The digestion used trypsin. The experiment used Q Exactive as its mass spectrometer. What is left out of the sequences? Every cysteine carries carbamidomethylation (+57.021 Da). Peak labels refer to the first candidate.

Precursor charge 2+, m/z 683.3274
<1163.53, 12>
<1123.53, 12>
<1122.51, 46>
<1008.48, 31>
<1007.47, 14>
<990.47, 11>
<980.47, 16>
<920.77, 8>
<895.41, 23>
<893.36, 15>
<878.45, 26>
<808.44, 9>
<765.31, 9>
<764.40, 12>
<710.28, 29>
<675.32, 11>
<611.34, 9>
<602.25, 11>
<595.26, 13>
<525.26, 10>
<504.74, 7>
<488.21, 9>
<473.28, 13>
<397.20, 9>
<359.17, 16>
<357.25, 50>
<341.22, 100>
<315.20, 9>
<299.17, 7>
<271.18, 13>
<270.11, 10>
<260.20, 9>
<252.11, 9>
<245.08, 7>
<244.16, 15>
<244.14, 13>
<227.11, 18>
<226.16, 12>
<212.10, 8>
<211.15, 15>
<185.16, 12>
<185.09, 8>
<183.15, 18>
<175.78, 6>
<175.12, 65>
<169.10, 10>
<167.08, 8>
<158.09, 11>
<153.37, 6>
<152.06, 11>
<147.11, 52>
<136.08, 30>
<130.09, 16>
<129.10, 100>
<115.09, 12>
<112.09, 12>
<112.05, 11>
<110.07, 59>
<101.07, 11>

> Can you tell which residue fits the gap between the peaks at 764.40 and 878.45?
The gap is 114.05, which matches asparagine (N), residue mass 114.04.

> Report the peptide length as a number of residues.
Residue count: 11.

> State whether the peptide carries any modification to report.
The answer is no.

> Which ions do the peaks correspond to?
101.07 [imm(Q)]; 112.09 [imm(R-17)]; 136.08 [imm(Y)]; 158.09 [y_1-17]; 175.12 [y_1]; 227.11 [b_2-17]; 244.14 [b_2]; 271.18 [y_2-17]; 299.17 [int(GQL)]; 359.17 [b_3]; 473.28 [y_4]; 488.21 [b_4]; 602.25 [b_5]; 764.40 [y_6]; 765.31 [b_6]; 878.45 [y_7]; 893.36 [b_7]; 990.47 [y_8-17]; 1122.51 [y_9]

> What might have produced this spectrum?
SRDENYQGQLR
Estimated confidence: 99%

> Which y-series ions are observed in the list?
y1, y4, y6, y7 and y9.

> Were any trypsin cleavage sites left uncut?
It contains 1, located after R2.

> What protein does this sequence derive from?
Quinone oxidoreductase (NCU01419, Q1K6M1), residues 279 to 289.